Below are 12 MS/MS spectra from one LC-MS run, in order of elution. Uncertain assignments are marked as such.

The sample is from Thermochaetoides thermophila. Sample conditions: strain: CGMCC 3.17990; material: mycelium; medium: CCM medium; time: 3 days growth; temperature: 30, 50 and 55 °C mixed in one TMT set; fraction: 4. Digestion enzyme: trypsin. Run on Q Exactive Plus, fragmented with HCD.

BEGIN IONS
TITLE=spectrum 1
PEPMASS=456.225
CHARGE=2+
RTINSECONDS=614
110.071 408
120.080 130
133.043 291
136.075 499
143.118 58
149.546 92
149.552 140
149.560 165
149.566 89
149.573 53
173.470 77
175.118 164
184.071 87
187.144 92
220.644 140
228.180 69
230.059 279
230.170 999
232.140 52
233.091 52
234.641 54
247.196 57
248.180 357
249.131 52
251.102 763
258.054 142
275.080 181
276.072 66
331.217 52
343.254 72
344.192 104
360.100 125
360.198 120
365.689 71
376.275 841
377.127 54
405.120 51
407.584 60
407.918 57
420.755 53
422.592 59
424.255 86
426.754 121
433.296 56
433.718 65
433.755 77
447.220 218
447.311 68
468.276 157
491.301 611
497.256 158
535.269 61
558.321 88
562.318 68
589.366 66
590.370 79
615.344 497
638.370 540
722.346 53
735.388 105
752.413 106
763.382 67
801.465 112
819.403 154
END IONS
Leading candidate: unassigned
Neutral mass: 910.435 Da

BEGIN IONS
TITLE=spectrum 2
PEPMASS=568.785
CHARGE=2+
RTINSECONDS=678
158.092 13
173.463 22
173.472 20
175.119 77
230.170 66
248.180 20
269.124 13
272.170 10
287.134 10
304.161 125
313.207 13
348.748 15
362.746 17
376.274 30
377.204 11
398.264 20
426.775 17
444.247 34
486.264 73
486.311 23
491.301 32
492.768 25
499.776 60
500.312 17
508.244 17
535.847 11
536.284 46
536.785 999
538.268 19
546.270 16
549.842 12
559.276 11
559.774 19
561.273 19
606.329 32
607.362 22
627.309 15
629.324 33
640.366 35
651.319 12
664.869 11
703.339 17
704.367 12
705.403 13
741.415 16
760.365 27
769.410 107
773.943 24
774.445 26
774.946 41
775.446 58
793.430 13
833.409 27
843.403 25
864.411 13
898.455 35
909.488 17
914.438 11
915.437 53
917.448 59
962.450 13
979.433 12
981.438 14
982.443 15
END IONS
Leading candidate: [TMT6plex]-M[Oxidation]MPVEER 70%
Neutral mass: 1135.555 Da
Interpreted peaks:
- 536.785: precursor-64^2+
- 304.161: y2
- 769.410: b5-64
- 175.119: y1
- 230.170: whole tag
- 898.455: b6-64
- 640.366: b4-64
- 444.247: b2-64
- 629.324: y5
- 833.409: b5
- 760.365: y6
- 559.774: precursor-18^2+
- 508.244: b2
- 158.092: y1-17
- 962.450: b6
- 704.367: b4
- 377.204: b1
- 287.134: y2-17

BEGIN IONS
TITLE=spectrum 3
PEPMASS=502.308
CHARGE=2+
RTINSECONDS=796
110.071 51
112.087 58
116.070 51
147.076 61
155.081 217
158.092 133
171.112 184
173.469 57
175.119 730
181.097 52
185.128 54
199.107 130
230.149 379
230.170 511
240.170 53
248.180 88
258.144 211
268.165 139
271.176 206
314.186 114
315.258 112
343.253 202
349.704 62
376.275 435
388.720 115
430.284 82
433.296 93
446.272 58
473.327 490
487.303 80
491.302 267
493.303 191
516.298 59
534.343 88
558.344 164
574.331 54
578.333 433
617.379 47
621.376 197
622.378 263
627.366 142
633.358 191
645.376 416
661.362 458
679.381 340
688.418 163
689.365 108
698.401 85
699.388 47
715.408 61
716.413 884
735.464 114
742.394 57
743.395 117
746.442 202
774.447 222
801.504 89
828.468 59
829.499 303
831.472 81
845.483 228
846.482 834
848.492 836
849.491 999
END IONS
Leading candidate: [TMT6plex]-LSQSALR 70% or [TMT6plex]-ISQSAIR 20%
Mass alone cannot separate the I and L versions.
Neutral mass: 1002.601 Da
Interpreted peaks (top candidate):
- 716.413: b5
- 175.119: y1
- 230.170: whole tag
- 661.362: y6
- 645.376: b4
- 829.499: b6
- 271.176: y2-17
- 343.253: b1
- 493.303: precursor-18^2+
- 558.344: b3
- 688.418: a5
- 627.366: b4-18
- 158.092: y1-17
- 315.258: a1
- 801.504: a6
- 698.401: b5-18
- 430.284: b2
- 112.087: imm(R-17)
- 446.272: y4
- 574.331: y5
- 617.379: a4
- 699.388: b5-17

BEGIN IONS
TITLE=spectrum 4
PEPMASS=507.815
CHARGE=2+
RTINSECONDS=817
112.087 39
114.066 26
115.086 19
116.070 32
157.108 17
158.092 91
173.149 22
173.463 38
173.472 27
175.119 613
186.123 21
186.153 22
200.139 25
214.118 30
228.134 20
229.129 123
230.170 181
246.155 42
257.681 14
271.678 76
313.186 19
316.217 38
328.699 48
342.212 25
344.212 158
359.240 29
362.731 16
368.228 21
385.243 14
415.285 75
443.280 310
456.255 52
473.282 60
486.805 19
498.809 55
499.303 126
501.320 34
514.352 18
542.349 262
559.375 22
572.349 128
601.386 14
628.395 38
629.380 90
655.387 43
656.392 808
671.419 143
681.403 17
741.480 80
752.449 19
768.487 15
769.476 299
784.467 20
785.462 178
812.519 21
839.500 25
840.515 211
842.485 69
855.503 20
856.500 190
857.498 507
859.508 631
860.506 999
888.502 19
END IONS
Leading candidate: [TMT6plex]-NVVNIAR 95%
Source protein: ATP-dependent RNA helicase (CTHT_0033080, G0S5I5)
Taxon: Chaetomium thermophilum
Neutral mass: 1013.615 Da
Interpreted peaks:
- 656.392: b4
- 175.119: y1
- 443.280: b2
- 769.476: b5
- 542.349: b3
- 840.515: b6
- 230.170: whole tag
- 344.212: b1
- 671.419: y6
- 572.349: y5
- 499.303: precursor-17^2+
- 229.129: y2-17
- 158.092: y1-17
- 741.480: a5
- 415.285: a2
- 473.282: y4
- 498.809: precursor-18^2+
- 456.255: y4-17
- 246.155: y2
- 112.087: imm(R-17)
- 316.217: a1
- 628.395: a4
- 214.118: int(VN)
- 359.240: y3
- 200.139: int(NI-28)
- 342.212: y3-17
- 812.519: a6
- 186.123: int(VN-28)
- 228.134: int(NI)
- 313.186: int(VVN)
- 752.449: b5-17
- 514.352: a3
- 157.108: y1-18

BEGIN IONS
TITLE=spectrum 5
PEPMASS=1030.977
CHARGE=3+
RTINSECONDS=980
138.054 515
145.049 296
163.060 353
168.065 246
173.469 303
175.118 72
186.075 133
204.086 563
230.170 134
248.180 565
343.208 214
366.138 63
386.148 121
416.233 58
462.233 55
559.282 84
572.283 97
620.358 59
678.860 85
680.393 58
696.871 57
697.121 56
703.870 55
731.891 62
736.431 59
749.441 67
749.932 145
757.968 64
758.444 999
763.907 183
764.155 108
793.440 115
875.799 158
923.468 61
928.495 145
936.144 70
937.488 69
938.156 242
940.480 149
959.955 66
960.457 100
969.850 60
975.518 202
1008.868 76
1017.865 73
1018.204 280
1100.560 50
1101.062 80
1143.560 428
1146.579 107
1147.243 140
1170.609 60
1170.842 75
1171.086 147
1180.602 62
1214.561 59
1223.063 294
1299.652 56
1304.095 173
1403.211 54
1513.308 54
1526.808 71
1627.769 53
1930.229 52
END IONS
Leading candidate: not identified
Neutral mass: 3089.909 Da

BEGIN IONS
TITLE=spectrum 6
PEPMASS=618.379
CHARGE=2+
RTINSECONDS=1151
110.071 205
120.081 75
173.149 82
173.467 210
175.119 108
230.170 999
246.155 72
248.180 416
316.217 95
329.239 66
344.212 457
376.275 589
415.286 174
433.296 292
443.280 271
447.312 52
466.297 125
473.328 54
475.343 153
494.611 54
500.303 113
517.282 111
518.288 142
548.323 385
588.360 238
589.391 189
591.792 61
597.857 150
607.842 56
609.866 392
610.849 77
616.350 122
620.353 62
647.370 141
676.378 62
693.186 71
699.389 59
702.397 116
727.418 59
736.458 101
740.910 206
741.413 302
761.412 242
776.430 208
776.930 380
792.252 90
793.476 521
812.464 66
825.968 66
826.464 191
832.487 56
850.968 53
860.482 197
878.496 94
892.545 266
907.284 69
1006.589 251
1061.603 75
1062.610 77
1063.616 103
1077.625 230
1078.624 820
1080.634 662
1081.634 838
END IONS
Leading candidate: no peptide assigned
Neutral mass: 1234.743 Da

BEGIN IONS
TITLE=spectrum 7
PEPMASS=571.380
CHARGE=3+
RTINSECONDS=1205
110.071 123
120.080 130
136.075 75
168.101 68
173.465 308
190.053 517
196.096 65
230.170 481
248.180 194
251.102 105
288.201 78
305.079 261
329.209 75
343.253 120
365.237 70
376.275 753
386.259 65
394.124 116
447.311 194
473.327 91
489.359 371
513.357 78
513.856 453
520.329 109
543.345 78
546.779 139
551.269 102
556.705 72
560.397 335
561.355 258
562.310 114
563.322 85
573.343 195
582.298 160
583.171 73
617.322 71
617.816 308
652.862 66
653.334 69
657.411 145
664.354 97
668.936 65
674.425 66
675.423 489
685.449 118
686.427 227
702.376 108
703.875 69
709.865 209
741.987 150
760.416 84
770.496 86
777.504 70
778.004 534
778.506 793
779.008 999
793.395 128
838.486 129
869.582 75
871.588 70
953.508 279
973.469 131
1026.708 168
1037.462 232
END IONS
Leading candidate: [TMT6plex]-LTEIPK[TMT6plex]PVK[TMT6plex] 35%
Neutral mass: 1711.118 Da
Interpreted peaks:
- 376.275: y1
- 230.170: whole tag
- 513.856: y5^2+
- 686.427: b4
- 573.343: b3
- 1026.708: y5
- 343.253: b1
- 685.449: y8^2+
- 668.936: b8^2+

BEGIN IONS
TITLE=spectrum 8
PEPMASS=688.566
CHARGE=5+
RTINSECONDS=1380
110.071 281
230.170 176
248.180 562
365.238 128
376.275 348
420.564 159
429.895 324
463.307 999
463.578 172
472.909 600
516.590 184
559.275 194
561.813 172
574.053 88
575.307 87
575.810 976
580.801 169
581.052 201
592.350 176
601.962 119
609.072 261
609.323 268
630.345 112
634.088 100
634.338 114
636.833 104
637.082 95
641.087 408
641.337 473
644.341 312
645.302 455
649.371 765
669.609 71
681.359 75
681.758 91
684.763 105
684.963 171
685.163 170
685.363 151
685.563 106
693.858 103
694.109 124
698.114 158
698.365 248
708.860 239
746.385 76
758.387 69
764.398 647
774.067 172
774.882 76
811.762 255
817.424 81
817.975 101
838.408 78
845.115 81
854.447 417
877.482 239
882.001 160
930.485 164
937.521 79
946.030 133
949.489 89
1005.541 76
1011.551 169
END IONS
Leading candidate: no reliable match
Neutral mass: 3437.794 Da

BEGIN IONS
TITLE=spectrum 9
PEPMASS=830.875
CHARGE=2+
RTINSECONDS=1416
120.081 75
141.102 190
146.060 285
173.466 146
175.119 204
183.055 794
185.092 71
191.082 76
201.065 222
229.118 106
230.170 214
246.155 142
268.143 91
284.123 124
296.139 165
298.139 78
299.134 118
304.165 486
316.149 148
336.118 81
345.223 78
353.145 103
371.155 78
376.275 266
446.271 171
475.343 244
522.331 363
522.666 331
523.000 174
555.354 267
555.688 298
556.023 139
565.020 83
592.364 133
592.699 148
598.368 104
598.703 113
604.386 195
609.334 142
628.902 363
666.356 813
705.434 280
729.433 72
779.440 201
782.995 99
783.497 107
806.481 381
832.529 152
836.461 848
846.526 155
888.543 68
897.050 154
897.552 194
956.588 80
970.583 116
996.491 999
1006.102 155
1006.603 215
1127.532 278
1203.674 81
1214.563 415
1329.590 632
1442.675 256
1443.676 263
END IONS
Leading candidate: no peptide assigned
Neutral mass: 1659.735 Da

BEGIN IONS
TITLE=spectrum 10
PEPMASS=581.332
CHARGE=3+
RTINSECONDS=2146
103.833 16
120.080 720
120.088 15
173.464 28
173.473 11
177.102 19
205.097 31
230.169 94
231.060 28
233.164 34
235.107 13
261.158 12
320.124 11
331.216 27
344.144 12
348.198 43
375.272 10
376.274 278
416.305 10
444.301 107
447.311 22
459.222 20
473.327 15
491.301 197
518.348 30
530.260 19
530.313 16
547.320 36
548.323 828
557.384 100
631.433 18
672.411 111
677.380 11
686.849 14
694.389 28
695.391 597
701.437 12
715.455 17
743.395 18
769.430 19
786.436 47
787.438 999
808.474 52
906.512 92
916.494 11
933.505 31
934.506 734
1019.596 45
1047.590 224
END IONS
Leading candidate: none found
Neutral mass: 1740.974 Da

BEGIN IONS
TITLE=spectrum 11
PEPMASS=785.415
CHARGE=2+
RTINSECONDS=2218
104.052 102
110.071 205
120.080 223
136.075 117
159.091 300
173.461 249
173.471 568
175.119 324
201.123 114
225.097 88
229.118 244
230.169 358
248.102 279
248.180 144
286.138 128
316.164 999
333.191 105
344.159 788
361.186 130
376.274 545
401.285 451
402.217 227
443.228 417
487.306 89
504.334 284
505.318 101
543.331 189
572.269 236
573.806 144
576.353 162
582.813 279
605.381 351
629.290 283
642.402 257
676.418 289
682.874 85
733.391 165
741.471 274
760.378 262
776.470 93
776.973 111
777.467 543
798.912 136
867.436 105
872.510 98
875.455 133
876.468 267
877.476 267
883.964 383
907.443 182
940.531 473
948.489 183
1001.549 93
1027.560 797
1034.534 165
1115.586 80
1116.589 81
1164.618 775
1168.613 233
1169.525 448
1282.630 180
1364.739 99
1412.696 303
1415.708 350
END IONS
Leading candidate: [TMT6plex]-GDWTAFFDLLR 75%
Neutral mass: 1568.815 Da
Interpreted peaks:
- 401.285: y3
- 1169.525: b8
- 230.169: whole tag
- 175.119: y1
- 159.091: imm(W)
- 760.378: b5
- 1168.613: y9
- 402.217: b2
- 120.080: imm(F)
- 907.443: b6
- 1282.630: b9

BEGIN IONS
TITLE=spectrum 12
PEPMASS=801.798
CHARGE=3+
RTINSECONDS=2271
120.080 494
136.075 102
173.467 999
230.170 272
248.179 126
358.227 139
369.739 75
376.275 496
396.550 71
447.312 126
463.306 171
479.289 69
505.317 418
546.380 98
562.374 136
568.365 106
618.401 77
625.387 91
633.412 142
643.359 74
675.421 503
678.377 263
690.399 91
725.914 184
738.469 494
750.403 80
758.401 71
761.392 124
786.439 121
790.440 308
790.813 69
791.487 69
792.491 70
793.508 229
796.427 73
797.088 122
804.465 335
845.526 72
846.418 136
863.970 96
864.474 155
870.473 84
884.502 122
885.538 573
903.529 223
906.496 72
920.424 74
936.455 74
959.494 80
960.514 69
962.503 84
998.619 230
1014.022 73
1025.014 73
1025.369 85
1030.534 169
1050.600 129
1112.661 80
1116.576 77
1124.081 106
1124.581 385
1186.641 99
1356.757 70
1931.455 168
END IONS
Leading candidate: none found
Neutral mass: 2402.372 Da